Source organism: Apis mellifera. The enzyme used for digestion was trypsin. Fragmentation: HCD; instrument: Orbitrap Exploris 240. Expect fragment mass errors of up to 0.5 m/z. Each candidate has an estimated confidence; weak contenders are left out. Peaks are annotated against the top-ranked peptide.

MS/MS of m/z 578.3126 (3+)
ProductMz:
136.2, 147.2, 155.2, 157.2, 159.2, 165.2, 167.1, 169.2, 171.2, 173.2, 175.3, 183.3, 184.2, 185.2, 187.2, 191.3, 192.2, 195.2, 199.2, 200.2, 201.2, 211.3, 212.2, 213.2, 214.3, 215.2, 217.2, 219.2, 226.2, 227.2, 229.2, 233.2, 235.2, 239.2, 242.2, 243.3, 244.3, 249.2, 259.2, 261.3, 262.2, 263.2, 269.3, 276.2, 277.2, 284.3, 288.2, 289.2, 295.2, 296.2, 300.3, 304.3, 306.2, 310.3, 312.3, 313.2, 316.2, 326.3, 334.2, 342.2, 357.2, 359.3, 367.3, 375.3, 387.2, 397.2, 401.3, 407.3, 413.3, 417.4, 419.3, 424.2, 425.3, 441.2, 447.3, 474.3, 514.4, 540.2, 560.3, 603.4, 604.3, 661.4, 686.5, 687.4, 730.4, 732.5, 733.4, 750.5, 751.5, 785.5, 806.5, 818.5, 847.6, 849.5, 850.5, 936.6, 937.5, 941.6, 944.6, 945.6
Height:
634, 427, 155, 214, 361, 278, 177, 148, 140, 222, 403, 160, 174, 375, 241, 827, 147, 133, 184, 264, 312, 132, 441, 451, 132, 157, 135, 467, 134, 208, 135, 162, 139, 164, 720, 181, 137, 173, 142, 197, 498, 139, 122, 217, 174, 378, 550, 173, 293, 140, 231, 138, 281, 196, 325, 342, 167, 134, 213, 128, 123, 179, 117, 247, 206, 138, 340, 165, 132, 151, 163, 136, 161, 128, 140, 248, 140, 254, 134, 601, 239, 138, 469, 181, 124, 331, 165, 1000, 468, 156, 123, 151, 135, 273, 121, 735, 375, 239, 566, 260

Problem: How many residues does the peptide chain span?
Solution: 16 residues.

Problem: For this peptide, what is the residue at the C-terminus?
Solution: K (lysine).

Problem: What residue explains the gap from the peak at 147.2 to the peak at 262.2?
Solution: A difference of 115.0 is observed; it matches aspartate (D), residue mass 115.0.

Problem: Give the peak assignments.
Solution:
y1: 147.2
y2: 262.2
y3: 375.3
y4: 474.3
y6: 686.5
y7: 785.5
y9: 941.6
b2: 242.2
b3: 313.2
b8: 849.5
b8^2: 425.3
b3-H2O or y5^2: 295.2
y6 13C: 687.4
b8 13C: 850.5

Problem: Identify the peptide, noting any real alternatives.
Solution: [Acetyl]-AQALQTHGVVPDVIDK (confident)

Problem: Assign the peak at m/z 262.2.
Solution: The m/z 262.2 peak is y2, meaning the last 2 residues (DK), charge 1+.

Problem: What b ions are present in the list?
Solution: b2, b3 and b8.